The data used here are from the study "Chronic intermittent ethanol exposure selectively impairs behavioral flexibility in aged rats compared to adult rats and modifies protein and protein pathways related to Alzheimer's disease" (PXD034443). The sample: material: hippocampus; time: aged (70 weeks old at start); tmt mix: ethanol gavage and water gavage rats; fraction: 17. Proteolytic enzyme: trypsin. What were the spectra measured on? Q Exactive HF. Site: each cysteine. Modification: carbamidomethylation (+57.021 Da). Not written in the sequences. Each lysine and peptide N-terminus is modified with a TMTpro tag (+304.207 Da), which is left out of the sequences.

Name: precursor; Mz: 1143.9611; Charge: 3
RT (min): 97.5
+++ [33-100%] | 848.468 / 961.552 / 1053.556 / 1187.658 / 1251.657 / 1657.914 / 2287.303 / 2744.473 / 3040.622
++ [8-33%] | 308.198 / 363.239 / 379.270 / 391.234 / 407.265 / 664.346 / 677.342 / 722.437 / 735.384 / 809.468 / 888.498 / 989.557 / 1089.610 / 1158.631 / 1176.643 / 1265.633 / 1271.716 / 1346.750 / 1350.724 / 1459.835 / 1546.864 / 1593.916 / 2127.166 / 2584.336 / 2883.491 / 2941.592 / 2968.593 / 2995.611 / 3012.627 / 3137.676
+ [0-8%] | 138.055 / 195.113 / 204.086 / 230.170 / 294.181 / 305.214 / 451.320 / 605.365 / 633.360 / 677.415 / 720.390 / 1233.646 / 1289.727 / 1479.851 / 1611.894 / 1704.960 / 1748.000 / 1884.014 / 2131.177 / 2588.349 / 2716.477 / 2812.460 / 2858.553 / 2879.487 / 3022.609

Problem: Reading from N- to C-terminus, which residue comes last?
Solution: Lysine (K).

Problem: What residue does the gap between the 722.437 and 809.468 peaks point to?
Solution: Subtraction gives 87.031, which matches the residue mass of serine (S) (87.032).

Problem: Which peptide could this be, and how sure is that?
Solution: ETEALLQSIGISPEPPLVPTPM(ox)SPSSK
P(correct): 99%

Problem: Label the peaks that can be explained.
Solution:
195.113 → PP internal
305.214 → intact tag
308.198 → PPL internal
407.265 → PPLV internal
451.320 → y1
605.365 → PPLVPT internal
633.360 → PEPPLV internal
664.346 → b3
722.437 → y4
735.384 → b4
809.468 → y5
848.468 → b5
961.552 → b6
989.557 → y7-CH4SO
1053.556 → y7
1089.610 → b7
1158.631 → b8-H2O
1176.643 → b8
1187.658 → y9-CH4SO
1233.646 → y9-H2O
1251.657 → y9
1271.716 → b9-H2O
1289.727 → b9
1346.750 → b10
1350.724 → y10
1459.835 → b11
1546.864 → b12
1593.916 → y13-CH4SO
1657.914 → y13
1884.014 → y15